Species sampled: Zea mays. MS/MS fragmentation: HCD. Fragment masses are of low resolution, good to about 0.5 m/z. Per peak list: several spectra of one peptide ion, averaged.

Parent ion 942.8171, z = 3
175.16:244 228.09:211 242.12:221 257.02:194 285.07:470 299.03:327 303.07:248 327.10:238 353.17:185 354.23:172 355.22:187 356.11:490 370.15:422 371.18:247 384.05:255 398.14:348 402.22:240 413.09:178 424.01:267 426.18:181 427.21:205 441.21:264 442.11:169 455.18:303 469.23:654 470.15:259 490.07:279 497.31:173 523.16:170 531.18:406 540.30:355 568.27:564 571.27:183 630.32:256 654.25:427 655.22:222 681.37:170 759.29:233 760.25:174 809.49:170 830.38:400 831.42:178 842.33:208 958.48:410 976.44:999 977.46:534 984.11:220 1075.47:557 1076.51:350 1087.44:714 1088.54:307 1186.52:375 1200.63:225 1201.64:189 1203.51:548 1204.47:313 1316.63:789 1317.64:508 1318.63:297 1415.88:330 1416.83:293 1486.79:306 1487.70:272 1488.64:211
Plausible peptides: {"SASVDEVTAPGSLALDLIEQAEVEVQR": "90%"}
Modifications: none; Chemical formula: C120H200N32O46; Calculated monoisotopic mass: 2825.4294 Da; Bonds covered: 11 of 26
Matched peaks: 175.16 -> y1, 228.09 -> b3-H2O, 285.07 -> y2-H2O, 303.07 -> y2, 327.10 -> b4-H2O, 384.05 -> y3-H2O, 402.22 -> y3, 531.18 -> y4, 571.27 -> b6-H2O, 630.32 -> y5, 759.29 -> y6, 830.38 -> y7, 831.42 -> y7 isotope, 842.33 -> b9-H2O, 958.48 -> y8, 984.11 -> y18++, 1087.44 -> y9, 1088.54 -> y9 isotope, 1200.63 -> y10, 1201.64 -> y10 isotope